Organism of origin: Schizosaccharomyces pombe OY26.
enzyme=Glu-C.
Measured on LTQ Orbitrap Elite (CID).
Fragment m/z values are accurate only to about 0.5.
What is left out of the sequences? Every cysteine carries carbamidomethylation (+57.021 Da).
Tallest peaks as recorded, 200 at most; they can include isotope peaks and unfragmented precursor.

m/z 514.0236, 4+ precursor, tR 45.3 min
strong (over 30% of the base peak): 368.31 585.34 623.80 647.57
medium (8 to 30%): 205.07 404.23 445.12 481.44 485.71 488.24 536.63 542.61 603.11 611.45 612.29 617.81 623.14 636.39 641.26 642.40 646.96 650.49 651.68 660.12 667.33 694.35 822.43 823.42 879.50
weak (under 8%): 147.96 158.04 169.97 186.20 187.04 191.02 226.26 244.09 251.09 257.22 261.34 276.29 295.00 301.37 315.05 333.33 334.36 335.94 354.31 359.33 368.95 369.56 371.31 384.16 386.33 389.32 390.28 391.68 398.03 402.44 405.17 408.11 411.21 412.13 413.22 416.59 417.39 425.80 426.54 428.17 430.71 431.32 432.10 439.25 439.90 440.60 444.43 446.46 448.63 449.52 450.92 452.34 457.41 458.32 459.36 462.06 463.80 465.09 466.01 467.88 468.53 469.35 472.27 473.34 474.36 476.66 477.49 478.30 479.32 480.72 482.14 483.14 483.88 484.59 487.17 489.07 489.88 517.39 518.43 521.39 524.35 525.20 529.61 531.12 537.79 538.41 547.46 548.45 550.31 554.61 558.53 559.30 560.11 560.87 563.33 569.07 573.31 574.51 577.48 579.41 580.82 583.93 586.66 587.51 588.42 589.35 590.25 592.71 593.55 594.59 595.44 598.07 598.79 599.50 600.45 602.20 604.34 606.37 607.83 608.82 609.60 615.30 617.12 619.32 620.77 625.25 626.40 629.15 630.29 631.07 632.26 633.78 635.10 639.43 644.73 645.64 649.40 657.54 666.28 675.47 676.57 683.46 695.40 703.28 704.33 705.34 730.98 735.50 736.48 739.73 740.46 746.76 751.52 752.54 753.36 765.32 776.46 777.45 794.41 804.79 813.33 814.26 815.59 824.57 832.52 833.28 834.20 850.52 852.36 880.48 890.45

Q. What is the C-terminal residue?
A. It is glutamate (E).

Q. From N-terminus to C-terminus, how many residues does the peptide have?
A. The peptide is 17 residues long.

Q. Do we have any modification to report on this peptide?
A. The answer is no.

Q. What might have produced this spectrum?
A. NADKFKQQDKDFAKKLE - 0.99

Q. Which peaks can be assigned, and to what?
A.
mz,ion
368.31,y6²⁺
389.32,y3
517.39,y4
518.43,y4 M+1
542.61,y13³⁺
585.34,y14³⁺
588.42,y5
611.45,y10²⁺
623.80,y15³⁺
636.39,b16³⁺
660.12,b11²⁺
704.33,b6
705.34,b6 M+1
735.50,y6
850.52,y7